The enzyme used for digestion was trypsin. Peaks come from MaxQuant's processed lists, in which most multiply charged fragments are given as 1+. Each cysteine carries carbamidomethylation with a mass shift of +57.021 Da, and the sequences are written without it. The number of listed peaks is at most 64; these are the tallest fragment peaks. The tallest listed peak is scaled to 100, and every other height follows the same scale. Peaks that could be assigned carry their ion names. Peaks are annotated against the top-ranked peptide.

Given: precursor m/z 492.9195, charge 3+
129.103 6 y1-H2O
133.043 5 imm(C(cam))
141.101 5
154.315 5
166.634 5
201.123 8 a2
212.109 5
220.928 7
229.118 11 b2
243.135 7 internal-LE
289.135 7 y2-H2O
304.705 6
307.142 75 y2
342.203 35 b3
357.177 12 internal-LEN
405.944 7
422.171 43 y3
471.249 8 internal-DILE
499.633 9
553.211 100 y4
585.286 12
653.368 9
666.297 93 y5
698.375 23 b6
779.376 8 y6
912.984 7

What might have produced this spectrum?
IDILENILMDCK
How sure: near certain, 99%